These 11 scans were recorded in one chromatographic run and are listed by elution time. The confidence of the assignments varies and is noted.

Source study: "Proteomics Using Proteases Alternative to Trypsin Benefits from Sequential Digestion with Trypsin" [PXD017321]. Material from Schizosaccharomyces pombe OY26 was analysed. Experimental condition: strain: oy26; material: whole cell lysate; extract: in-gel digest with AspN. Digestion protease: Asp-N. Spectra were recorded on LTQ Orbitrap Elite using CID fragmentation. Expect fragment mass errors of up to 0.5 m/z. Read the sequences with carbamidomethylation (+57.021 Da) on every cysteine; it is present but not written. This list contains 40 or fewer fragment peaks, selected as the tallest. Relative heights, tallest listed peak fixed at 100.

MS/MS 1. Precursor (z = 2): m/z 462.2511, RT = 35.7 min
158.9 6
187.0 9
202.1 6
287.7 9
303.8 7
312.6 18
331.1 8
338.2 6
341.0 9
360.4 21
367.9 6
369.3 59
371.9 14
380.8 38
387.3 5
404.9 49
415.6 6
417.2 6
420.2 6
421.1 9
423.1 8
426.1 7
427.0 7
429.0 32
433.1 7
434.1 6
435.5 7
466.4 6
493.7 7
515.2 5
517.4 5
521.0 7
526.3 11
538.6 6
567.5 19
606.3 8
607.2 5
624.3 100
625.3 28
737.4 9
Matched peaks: 338.2: y2+ +RY, 466.4: y3+ +K, 567.5: y4+ +T, 624.3: y5+ +G, 312.6: y5++, 737.4: y6+ +I, 369.3: y6++, 404.9: y7++ +A, 187.0: b2+ +DA, 371.9: b7++, 606.3: y5-H2O+, 360.4: y6-H2O++, 158.9: a2+, 625.3: y5+ M+1
Candidates:
- DAIGTKRY 0.99

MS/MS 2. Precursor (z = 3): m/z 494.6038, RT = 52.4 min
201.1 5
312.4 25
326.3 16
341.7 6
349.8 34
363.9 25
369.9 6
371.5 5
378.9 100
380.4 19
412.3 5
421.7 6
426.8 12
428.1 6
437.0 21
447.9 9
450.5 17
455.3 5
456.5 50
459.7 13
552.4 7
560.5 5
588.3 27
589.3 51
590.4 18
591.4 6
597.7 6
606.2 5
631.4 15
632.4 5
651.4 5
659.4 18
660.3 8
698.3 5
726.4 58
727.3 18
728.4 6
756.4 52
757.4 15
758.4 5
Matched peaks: no assignments
Candidates: not identified

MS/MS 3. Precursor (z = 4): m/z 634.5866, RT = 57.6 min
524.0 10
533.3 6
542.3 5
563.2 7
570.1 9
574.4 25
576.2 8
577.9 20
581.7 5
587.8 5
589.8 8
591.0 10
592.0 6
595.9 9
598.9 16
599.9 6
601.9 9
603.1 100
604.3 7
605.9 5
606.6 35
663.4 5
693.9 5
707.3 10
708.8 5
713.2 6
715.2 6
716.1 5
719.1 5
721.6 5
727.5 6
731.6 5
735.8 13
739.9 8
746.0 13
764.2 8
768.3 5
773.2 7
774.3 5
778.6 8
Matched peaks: no assignments
Candidates: no confident match

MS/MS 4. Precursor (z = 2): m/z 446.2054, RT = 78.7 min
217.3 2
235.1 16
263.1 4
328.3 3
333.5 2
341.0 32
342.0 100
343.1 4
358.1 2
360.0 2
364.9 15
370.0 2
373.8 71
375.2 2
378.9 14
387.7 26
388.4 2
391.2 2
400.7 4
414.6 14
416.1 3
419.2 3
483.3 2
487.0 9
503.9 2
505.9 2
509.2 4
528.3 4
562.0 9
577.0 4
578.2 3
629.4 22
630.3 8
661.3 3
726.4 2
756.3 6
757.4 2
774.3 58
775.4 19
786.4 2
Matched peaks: 391.2: y3+ +CLV, 528.3: y4+ +H, 629.4: y5+ +T, 263.1: b2+ +DF, 661.3: b5+ +THC, 774.3: b6+ +L, 387.7: b6++, 483.3: b4-H2O+, 756.3: b6-H2O+, 235.1: a2+, 630.3: y5+ M+1, 775.4: b6+ M+1
Candidates:
- DFTHCLV 0.98

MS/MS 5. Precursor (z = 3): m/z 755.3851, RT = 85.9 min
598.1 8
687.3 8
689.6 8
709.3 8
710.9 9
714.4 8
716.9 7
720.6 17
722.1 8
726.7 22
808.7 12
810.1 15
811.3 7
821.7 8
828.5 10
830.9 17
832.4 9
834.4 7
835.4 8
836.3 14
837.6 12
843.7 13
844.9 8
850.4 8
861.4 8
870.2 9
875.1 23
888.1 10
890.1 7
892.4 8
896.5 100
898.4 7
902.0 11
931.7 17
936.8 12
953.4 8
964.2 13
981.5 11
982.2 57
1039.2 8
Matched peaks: 896.5: y15++, 714.4: b6+, 902.0: b15++, 982.2: b16++ +C, 720.6: b18+++ +PV
Candidates:
- DKKTIKIDGVQNFEWCPVS 0.90

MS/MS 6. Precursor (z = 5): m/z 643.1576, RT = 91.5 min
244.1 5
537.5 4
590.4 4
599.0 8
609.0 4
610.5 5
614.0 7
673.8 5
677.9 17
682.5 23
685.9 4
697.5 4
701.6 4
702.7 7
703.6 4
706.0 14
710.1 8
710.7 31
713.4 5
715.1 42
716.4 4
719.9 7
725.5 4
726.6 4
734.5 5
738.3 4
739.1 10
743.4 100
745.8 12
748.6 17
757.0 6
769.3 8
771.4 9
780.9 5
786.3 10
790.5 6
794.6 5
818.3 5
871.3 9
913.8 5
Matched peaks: 244.1: b2+ +DQ, 786.3: b21+++, 871.3: b24+++ +GVV, 682.5: y6-H2O+
Candidates:
- DQIEFFKAGSALNLIREKAHSGVVNQKVI 0.60
- another sequence or form 0.40

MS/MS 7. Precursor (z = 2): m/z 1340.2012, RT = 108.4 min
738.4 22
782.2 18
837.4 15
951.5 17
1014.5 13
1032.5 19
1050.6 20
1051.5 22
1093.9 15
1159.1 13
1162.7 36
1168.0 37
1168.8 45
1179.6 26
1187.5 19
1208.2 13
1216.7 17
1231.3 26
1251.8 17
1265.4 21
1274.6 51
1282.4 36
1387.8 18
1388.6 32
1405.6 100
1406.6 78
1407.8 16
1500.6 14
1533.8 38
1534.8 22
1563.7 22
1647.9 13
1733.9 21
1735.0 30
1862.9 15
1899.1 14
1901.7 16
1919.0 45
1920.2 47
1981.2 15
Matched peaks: no assignments
Candidates: none found

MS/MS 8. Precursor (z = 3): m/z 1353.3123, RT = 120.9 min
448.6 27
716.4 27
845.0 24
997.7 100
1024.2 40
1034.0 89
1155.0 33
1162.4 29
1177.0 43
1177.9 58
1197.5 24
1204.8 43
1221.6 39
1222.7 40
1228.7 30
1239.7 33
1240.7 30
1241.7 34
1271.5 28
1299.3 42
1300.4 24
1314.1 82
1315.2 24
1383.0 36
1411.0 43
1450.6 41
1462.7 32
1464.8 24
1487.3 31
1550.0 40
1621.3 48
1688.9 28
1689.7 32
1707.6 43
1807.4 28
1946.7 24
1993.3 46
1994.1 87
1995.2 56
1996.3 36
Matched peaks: no assignments
Candidates: unidentified

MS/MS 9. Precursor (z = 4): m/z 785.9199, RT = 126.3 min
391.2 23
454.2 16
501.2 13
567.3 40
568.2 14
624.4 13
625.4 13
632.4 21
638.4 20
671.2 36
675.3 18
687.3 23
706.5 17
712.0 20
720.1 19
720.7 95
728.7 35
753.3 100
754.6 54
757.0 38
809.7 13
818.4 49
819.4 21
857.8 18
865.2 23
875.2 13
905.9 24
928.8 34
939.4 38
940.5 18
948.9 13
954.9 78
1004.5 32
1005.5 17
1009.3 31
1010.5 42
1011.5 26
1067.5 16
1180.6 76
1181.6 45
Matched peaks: no assignments
Candidates: no peptide assigned

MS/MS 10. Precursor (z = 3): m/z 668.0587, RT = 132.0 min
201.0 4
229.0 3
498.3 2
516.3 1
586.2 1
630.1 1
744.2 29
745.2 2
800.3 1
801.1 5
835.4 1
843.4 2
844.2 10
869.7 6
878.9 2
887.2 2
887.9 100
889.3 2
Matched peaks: 835.4: y8+, 744.2: y14++, 844.2: y16++ +SL, 887.9: y17++ +S, 229.0: b2+ +DI, 516.3: b5+ +SSL, 201.0: a2+
Candidates:
- DISSLPISLLKTAKQLGFA 0.90

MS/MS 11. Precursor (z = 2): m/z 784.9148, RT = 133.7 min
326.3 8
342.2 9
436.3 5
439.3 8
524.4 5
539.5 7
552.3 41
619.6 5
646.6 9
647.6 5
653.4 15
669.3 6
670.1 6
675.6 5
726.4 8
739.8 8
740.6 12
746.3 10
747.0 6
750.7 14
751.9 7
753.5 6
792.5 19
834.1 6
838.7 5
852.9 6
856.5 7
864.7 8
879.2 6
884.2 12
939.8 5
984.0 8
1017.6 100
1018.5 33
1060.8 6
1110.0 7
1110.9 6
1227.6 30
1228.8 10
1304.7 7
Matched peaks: 792.5: y7+, 1017.6: y9+ +PQ, 1227.6: y11+ +PI, 342.2: b3+ +DLL, 439.3: b4+ +P, 552.3: b5+ +I, 1060.8: b10+, 1304.7: b12+ +ED, 856.5: b8-H2O+, 524.4: a5+, 1018.5: y9+ M+1, 1228.8: y11+ M+1
Candidates:
- DLLPIPQPSVEDFV 0.90